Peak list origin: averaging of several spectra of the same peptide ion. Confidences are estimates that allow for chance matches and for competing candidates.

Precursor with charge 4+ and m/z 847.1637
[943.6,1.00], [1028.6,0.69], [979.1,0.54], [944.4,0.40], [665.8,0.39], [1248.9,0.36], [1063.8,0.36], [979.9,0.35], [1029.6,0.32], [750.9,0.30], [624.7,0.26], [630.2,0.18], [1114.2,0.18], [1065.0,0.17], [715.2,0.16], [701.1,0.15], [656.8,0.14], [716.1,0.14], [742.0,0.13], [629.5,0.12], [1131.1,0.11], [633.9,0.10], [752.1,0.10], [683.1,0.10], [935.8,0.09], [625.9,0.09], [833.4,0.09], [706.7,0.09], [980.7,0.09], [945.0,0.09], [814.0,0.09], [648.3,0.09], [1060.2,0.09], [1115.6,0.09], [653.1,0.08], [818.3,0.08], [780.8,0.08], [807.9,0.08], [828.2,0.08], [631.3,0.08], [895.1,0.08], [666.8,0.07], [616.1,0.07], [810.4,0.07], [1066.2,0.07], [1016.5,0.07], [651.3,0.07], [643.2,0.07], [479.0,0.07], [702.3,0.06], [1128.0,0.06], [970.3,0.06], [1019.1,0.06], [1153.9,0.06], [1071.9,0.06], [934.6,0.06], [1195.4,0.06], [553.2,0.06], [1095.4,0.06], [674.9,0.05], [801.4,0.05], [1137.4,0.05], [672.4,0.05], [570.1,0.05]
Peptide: VGSSM[Oxidation]RPSLEAQAVAPSGEWSKPPSGSAVEDQK
Match confidence: 0.90
Chemical formula: C143H229N41O52S | Monoisotopic mass: 3384.6256 Da | Intensity explained: 43% | Cleavages seen: 9 of 32 | From protein: Protein bassoon (Bsn, O88778)
Matched peaks: b12(2+) = 630.2, b6 = 633.9, b13(2+) = 665.8, b14(2+) = 715.2, b15(2+) = 750.9, b19(2+) = 935.8, y18(2+) = 943.6, y19(2+) = 979.1, b20(2+) or y20(2+) = 1028.6, b10 = 1060.2, y21(2+) = 1063.8, y11 = 1114.2, b11 = 1131.1

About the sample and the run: Biological source: Rattus norvegicus. Fragmentation technique: CID. The fragment scans are low resolution (about ±0.5 m/z).